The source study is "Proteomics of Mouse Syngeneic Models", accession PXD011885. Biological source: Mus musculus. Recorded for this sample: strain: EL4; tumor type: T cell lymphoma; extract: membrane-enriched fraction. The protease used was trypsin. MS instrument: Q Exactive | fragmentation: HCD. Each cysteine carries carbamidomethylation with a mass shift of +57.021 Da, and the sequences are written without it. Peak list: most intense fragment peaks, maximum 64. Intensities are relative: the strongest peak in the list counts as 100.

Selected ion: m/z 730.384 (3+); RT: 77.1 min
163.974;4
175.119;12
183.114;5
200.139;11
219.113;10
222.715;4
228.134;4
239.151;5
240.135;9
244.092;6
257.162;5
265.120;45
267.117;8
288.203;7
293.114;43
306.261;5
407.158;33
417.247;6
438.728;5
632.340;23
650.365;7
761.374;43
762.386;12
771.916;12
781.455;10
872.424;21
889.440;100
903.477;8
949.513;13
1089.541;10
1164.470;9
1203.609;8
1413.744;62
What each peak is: 889.440: y7 | 1413.744: y12 | 265.120: a2 | 293.114: b2 | 761.374: y6 | 407.158: b3 | 632.340: y5 | 872.424: y7-NH3 | 175.119: y1 | 200.139: internal-NI-CO | 1089.541: y9 | 1203.609: y10 | 288.203: y2 | 244.092: internal-EN | 417.247: y3 | 257.162: internal-QK | 228.134: internal-NI
Rank 1: YENIQKPLNSIQENTELR 99%
Mods: none; Chemical formula: C94H153N27O33; Calculated monoisotopic mass: 2188.1124 Da; Share of listed intensity explained: 78%; Protein match: Kinesin-like protein KIF11 (Kif11, Q6P9P6); Taxon: Mus musculus; Measured neutral mass: 2188.130 Da